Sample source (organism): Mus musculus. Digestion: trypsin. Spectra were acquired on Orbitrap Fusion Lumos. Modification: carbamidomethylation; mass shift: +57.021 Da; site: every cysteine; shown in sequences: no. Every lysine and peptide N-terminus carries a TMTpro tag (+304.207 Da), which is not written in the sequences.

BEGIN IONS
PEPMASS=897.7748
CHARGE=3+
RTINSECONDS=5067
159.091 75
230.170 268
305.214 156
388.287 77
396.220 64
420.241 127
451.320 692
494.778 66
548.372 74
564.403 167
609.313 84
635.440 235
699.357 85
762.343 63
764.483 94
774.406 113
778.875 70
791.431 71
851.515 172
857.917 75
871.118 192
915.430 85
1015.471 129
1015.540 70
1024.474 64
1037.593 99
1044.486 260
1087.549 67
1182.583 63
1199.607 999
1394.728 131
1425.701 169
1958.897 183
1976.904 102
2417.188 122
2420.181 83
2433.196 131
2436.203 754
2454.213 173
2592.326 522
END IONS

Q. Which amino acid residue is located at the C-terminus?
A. Residue: lysine (K).

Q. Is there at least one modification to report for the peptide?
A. Yes, namely phosphorylation on S9.

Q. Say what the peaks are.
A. 159.091 (immonium W), 305.214 (whole tag), 396.220 (b4++), 420.241 (b1), 451.320 (y1), 564.403 (y2), 635.440 (y3), 762.343 (b11++), 764.483 (y4), 774.406 (b4-NH3), 778.875 (b12-H3PO4++), 791.431 (b4), 851.515 (y5), 915.430 (b14-H3PO4++), 1015.471 (b16-H3PO4++), 1037.593 (y6), 1087.549 (y17-H3PO4++), 1199.607 (b9-H3PO4), 1394.728 (y9), 1425.701 (b11-H3PO4), 1958.897 (b15-H3PO4)

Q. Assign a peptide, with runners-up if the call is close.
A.
- DNTRPGANS[+79.9663]PEMWSEAIK: 99%

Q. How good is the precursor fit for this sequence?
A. Theoretical m/z 897.7746; mass error +0.2 ppm.

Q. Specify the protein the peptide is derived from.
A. ATP-dependent RNA helicase DDX1 (Ddx1, Q91VR5), residues 473 to 490.

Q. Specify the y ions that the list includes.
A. y1, y2, y3, y4, y5, y6 and y9.